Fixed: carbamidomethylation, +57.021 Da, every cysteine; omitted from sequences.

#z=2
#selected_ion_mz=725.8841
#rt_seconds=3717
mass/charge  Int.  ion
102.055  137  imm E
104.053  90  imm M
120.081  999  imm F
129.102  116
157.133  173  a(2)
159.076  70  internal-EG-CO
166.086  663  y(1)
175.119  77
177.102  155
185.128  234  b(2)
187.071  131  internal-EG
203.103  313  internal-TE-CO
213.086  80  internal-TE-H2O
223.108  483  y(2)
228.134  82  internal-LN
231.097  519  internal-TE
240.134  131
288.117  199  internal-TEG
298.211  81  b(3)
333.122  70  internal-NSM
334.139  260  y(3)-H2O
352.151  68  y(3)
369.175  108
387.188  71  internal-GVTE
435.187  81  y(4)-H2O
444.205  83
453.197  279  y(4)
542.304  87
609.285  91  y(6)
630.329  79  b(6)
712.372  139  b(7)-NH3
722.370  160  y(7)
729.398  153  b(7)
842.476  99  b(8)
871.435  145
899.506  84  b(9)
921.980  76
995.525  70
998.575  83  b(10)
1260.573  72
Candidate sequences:
#1 ALLNSMVIGVTEGF	99%
Chemical formula: C65H107N15O20S; Monoisotopic mass: 1449.7538 Da; Backbone bonds with an ion: 10 of 13; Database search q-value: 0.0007; Observed mass: 1449.754 Da; Cleavage: one end was not made by the enzyme; Stretches of unproven order: A1-L2, N4-M6

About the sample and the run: Sample details: method: data-dependent acquisition. Digestion of the proteins employed trypsin. The peptide ions were fragmented by HCD.